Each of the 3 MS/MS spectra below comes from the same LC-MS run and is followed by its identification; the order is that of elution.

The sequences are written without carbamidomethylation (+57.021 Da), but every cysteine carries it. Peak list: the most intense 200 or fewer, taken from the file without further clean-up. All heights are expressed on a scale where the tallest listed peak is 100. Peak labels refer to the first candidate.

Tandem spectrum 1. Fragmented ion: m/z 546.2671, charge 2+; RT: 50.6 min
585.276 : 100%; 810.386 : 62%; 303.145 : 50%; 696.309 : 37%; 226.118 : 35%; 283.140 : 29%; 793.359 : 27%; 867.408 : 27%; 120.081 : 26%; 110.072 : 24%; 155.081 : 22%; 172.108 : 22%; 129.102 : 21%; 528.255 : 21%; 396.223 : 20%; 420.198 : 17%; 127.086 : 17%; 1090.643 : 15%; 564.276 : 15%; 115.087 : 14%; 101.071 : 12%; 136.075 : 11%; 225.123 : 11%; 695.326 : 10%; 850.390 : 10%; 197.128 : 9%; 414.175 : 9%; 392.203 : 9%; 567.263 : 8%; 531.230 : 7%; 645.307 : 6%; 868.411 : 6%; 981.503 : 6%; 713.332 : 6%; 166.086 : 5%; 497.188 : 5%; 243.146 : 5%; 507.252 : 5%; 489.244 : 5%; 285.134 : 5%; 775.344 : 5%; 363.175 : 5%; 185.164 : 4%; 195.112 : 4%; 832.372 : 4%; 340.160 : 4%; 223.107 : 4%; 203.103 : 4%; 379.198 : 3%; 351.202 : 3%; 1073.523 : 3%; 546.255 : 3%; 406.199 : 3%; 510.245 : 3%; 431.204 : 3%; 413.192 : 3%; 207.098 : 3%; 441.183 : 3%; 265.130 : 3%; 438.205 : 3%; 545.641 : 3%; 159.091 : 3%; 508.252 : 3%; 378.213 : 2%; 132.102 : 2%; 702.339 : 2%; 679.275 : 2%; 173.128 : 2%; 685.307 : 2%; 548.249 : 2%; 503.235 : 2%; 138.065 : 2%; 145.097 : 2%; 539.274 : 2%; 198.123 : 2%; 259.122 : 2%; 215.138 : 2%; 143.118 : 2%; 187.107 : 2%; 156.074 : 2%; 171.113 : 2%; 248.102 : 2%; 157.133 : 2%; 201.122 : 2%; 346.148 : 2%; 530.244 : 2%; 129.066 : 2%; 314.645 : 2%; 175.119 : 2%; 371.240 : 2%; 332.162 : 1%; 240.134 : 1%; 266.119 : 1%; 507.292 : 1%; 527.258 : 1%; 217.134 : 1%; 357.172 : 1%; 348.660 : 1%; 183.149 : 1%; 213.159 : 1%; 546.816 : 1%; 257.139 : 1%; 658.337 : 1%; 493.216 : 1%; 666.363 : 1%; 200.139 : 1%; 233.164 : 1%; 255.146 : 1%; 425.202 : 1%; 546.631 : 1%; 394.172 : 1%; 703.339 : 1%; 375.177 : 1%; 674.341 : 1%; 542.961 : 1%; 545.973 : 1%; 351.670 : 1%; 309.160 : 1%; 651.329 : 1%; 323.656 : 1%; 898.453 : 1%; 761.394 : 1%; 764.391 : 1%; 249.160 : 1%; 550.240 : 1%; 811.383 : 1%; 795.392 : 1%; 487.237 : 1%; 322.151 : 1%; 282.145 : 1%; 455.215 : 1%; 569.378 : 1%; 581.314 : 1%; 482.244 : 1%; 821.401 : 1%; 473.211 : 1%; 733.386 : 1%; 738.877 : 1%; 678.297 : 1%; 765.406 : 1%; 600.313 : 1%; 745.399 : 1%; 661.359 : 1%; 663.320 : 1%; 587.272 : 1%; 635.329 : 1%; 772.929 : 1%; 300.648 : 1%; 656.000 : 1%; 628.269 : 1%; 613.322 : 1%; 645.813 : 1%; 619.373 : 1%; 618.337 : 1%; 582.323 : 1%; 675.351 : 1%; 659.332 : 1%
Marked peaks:
166.086: y1+
303.145: y2+
431.204: y3+
528.255: y4+
585.276: y5+
713.332: y6+
357.172: y6++
810.386: y7+
867.408: y8+
225.123: b2+
282.145: b3+
379.198: b4+
507.252: b5+
564.276: b6+
285.134: y2-H2O+
413.192: y3-H2O+
414.175: y3-NH3+
510.245: y4-H2O+
696.309: y6-NH3+
348.660: y6-NH3++
793.359: y7-NH3+
850.390: y8-NH3+
489.244: b5-H2O+
455.215: b9-NH3++
197.128: a2+
351.202: a4+
127.086: internal GP-CO
143.118: internal LG-CO
155.081: internal GP
171.113: internal LG
198.123: internal PQ-CO
226.118: internal PQ
283.140: internal GPQ
340.160: internal GPQG
363.175: internal PQH
396.223: internal LGPQ
420.198: internal GPQH
508.252: internal PQGPQ
645.307: internal PQGPQH
101.071: imm(Q)
110.072: imm(H)
120.081: imm(F)
811.383: y7+ isotope
868.411: y8+ isotope
Candidate peptides:
#1 (pyro)-QLGPQGPQHF (almost certain)
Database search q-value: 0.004 | Protein's organism: Mus musculus

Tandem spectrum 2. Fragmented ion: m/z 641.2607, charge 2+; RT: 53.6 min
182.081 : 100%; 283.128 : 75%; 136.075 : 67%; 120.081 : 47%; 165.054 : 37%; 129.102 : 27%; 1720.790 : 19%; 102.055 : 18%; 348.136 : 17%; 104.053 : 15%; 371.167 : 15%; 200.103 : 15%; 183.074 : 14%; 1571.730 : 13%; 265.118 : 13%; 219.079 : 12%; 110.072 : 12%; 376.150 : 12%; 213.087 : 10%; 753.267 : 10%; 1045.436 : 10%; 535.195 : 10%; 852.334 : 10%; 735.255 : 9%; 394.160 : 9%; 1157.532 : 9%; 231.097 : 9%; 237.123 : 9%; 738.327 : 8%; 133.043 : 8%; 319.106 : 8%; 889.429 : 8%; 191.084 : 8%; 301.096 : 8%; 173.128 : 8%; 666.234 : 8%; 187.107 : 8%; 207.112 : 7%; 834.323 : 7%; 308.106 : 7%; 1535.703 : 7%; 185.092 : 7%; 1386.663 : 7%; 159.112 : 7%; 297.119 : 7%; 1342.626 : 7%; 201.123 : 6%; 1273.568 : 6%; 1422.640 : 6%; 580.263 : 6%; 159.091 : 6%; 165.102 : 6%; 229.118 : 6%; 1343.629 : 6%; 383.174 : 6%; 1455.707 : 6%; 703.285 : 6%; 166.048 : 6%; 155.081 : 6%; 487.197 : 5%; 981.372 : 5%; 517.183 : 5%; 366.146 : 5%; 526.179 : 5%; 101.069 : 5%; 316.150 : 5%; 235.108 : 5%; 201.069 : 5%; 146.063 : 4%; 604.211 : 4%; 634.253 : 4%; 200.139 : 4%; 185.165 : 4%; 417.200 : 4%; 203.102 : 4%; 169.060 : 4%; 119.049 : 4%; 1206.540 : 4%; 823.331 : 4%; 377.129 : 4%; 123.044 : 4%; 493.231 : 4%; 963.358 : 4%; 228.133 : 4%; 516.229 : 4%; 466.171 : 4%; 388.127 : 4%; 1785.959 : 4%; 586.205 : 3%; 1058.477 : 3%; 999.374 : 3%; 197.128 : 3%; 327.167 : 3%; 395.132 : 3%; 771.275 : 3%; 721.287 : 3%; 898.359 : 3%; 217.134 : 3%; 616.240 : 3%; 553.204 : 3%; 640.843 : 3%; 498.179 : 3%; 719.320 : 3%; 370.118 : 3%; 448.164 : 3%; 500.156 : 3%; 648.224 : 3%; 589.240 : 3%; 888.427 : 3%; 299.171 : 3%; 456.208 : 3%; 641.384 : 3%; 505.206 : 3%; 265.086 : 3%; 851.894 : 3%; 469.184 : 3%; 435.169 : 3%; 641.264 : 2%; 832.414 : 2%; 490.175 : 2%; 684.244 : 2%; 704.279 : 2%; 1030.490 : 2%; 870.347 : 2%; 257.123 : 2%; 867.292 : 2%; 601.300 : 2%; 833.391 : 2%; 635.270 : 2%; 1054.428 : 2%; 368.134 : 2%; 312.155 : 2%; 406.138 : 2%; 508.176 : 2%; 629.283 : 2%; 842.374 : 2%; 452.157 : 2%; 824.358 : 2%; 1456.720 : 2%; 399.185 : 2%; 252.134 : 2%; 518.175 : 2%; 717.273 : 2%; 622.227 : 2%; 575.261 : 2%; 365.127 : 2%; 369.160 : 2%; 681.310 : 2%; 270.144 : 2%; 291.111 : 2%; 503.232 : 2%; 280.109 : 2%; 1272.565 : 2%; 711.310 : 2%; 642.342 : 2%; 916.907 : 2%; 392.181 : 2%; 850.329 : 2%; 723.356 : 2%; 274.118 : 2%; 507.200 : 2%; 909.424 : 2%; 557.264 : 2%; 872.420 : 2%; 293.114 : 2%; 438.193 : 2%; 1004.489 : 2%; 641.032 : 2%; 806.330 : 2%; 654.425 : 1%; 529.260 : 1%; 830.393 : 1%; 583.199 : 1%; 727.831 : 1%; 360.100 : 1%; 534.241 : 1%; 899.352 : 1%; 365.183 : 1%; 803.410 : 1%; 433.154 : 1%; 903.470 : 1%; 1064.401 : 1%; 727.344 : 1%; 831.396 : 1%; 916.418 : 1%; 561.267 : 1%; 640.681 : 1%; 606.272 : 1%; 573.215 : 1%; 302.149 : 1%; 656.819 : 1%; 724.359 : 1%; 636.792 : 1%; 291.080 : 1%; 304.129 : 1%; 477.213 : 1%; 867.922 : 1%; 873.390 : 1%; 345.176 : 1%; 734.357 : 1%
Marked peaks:
182.081: y1+
283.128: y2+
219.079: b2+
366.146: b3+
526.179: b4+
583.199: b5+
684.244: b6+
771.275: b7+
870.347: b8+
999.374: b9+
265.118: y2-H2O+
394.160: y3-H2O+
493.231: y4-H2O+
580.263: y5-H2O+
681.310: y6-H2O+
738.327: y7-H2O+
898.359: y8-H2O+
1045.436: y9-H2O+
201.069: b2-H2O+
348.136: b3-H2O+
508.176: b4-H2O+
666.234: b6-H2O+
753.267: b7-H2O+
852.334: b8-H2O+
981.372: b9-H2O+
191.084: a2+
498.179: a4+
159.112: internal SV-CO
187.107: internal SV
201.123: internal VE-CO
203.102: internal ET-CO
207.112: internal SF-CO
213.087: internal ET-H2O
229.118: internal VE
231.097: internal ET
235.108: internal SF
280.109: internal FC-CO
301.096: internal CGT-H2O
308.106: internal FC
316.150: internal SVE
319.106: internal CGT
345.176: internal GTSV
365.127: internal FCG
406.138: internal CGTS
417.200: internal TSVE
452.157: internal SFCG
466.171: internal FCGT
102.055: imm(E)
104.053: imm(M)
120.081: imm(F)
133.043: imm(C(cam))
136.075: imm(Y)
Candidate peptides:
#1 MSFCGTSVETY (almost certain)
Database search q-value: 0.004 | Protein's organism: Mus musculus

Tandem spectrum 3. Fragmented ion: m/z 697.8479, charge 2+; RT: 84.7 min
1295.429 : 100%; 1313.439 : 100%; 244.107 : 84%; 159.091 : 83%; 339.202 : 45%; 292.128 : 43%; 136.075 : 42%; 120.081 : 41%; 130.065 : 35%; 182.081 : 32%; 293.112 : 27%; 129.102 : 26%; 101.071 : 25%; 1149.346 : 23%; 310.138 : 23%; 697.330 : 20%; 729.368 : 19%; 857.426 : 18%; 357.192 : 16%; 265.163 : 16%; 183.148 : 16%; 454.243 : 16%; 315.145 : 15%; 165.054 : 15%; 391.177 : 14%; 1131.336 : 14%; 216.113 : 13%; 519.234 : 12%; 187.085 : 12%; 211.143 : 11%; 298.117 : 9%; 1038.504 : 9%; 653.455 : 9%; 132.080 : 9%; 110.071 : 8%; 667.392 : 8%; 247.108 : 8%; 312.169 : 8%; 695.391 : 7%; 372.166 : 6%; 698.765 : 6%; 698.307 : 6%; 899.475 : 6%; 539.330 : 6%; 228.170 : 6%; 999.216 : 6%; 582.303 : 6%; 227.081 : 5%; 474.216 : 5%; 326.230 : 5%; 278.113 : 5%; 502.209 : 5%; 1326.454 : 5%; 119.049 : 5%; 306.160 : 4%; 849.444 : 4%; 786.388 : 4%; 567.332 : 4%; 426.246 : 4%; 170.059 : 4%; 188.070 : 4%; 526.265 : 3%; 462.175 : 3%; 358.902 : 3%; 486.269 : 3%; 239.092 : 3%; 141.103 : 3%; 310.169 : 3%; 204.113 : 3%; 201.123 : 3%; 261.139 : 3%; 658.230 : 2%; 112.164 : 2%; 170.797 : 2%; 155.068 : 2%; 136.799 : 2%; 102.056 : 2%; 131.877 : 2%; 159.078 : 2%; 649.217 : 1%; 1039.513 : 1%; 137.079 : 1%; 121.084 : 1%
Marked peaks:
182.081: y1+
310.138: y2+
1038.504: y8+
244.107: b2+
357.192: b3+
454.243: b4+
567.332: b5+
695.391: b6+
899.475: b8+
292.128: y2-H2O+
293.112: y2-NH3+
216.113: a2+
426.246: a4+
539.330: a5+
667.392: a6+
339.202: internal PLQ
372.166: internal GWQ
391.177: internal FGW
486.269: internal PLQF
519.234: internal QFGW
729.368: internal PLQFGW
101.071: imm(Q)
120.081: imm(F)
136.075: imm(Y)
159.091: imm(W)
121.084: imm(F) isotope
137.079: imm(Y) isotope
1039.513: y8+ isotope
Candidate peptides:
#1 WGLPLQFGWQY (almost certain)
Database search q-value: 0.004

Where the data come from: Organism(s): Mus musculus. No protease step here; the peptides were measured undigested. The instrument was Q Exactive.